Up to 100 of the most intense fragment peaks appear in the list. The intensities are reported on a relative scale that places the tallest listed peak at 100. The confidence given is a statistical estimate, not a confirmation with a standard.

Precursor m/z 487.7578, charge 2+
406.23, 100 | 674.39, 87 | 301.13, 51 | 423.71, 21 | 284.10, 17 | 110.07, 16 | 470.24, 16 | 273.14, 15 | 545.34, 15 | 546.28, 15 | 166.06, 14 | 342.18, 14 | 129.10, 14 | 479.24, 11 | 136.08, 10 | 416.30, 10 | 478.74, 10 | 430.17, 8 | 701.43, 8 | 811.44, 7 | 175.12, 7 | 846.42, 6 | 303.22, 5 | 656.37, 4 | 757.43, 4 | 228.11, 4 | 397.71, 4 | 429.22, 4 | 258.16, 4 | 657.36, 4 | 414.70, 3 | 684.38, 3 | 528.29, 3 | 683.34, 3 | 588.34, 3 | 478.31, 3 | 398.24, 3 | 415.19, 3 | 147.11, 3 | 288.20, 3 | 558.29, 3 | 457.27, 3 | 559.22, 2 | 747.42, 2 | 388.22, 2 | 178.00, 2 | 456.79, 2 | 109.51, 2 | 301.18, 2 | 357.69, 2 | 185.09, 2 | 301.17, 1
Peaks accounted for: 147.11 -> y(1) +K, 303.22 -> y(2) +R, 416.30 -> y(3) +L, 545.34 -> y(4) +E, 674.39 -> y(5) +E, 811.44 -> y(6) +H, 406.23 -> y(6)++, 301.13 -> b(2) +YH, 430.17 -> b(3) +E, 559.22 -> b(4) +E, 414.70 -> b(6)++ +LR, 129.10 -> y(1)-H2O, 656.37 -> y(5)-H2O, 657.36 -> y(5)-NH3, 397.71 -> y(6)-NH3++, 273.14 -> a(2), 479.24 -> precursor-NH3++, 110.07 -> immonium H, 136.08 -> immonium Y
Best hit: YHEELRK
Confidence in the match: 99%
Mods: none; Chemical formula: C43H67N13O13; Mass error: +3.0 ppm; Bonds covered: 6 of 6; Protein: Succinate dehydrogenase / fumarate reductase flavoprotein subunit (SAMN02745219_03089, A0A1M6L904); Protein positions: 506-512; Observed mass: 973.501 Da; Residues whose order the peaks leave open: none

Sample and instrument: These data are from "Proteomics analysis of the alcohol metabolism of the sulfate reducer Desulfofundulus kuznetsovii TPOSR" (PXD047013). Biological source: Desulfofundulus sp. TPOSR. The sample: strain: TPOSR (DSM 110707); genome: GCF_011393055.1; material: cells; treatment: lactate (20 mM) as electron donor; time: mid-exponential phase. Enzyme: trypsin. Fragment spectra were generated by HCD and measured on Orbitrap Exploris 480.